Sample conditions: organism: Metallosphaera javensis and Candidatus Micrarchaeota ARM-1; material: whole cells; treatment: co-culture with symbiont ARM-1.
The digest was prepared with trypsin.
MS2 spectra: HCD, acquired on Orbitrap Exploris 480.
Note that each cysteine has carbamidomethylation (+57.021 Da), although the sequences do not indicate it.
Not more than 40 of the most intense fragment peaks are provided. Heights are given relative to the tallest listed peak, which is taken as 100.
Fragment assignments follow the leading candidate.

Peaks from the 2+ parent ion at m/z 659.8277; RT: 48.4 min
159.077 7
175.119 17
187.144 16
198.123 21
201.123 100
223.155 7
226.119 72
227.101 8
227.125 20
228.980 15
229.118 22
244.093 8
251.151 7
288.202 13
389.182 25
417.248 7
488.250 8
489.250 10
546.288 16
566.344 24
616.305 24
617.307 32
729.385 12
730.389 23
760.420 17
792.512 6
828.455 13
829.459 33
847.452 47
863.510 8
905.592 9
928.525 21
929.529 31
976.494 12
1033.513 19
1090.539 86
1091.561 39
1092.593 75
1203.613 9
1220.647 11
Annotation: y1 at 175.119; a2 at 201.123; b2 at 229.118; GGE internal at 244.093; y2 at 288.202; y3 at 417.248; y4 at 546.288; y6 at 760.420; y7 at 847.452; y8 at 976.494; y9 at 1033.513; y10 at 1090.539; y11 at 1203.613
Likeliest peptide: DIGGESTLEEIR (prob. 0.99)
Mods: none; Mass error: -0.3 ppm; Backbone bonds with an ion: 10 of 11; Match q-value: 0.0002; Stretches of unproven order: T7-L8